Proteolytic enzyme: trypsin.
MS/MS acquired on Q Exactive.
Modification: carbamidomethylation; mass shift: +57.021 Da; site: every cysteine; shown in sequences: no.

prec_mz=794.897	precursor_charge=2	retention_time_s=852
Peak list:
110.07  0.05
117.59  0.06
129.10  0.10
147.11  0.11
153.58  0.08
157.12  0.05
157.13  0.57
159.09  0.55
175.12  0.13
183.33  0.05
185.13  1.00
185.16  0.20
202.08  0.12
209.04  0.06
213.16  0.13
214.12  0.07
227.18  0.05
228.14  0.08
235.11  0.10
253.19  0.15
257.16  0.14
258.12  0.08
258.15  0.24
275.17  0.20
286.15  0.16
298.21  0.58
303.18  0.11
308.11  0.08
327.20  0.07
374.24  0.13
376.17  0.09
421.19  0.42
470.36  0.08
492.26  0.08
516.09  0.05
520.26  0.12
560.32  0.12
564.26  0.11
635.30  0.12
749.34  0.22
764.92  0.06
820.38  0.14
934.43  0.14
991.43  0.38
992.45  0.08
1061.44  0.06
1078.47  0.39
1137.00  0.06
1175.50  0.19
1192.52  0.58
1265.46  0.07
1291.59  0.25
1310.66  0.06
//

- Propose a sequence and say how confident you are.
  AIIVNSGNANACTGAR
P(correct): 0.99

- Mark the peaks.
  a2 157.13 | y1 175.12 | b2 185.13 | int IV-CO 185.16 | int NS 202.08 | int IV 213.16 | int VN 214.12 | int II 227.18 | y3-NH3 286.15 | b3 298.21 | y3 303.18 | y5 564.26 | y6 635.30 | y7 749.34 | y8 820.38 | y9 934.43 | y10 991.43 | y11-NH3 1061.44 | y11 1078.47 | y12-NH3 1175.50 | y12 1192.52 | y13 1291.59

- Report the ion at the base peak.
  m/z 185.13 is assigned as b2, that is, the first 2 residues (AI), charge 1+.

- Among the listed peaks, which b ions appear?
  b2 and b3.

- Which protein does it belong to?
  Arginine biosynthesis bifunctional protein ArgJ (argJ, A0A0K2GBD1), residues 70 to 85.